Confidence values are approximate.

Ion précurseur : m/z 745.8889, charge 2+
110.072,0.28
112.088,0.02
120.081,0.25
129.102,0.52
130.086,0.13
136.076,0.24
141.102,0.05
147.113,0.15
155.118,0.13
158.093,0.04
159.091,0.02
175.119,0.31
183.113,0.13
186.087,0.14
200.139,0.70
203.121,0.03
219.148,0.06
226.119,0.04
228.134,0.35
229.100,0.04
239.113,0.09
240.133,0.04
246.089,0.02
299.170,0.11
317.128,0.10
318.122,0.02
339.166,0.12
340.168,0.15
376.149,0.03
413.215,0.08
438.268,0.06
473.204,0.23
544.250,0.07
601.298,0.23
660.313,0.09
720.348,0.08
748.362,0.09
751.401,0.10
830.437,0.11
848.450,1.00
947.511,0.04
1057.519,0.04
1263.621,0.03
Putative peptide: NIANMVPPYDKTK
Confidence: high
Modifications: none; Calculated mass: 1489.7599 Da; Mass error: +2.2 ppm; Bond coverage: 7 of 12; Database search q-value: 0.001; Observed mass: 1489.763 Da; Stretches of unproven order: N1-I2, P8-T12
Fragment annotation:
* 129.10 = y1-H2O
* 130.09 = y1-NH3
* 136.08 = Y immonium
* 147.11 = y1
* 158.09 = AN-CO internal
* 186.09 = AN internal
* 200.14 = a2
* 228.13 = b2
* 246.09 = NM internal
* 299.17 = b3
* 317.13 = ANM internal
* 376.15 = PYD internal
* 413.22 = b4
* 473.20 = PPYD internal
* 544.25 = b5
* 601.30 = PPYDK internal
* 751.40 = y6
* 830.44 = y7-H2O
* 848.45 = y7
* 947.51 = y8
* 1263.62 = y11

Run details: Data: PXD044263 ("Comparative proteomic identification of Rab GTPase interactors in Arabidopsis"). Sampled organism(s): Arabidopsis thaliana. Sample conditions: strain: Col-0; material: roots; treatment: naphthyl acetic acid; dose: 5 µM; time: 3 days after treatment (17 days growth); medium: 0.3x Murashige and Skoog, 1% sucrose, liquid; extract: anti-GFP co-immunoprecipitation of crosslinked microsomes. Digestion was done with trypsin. Spectra were acquired on Q Exactive.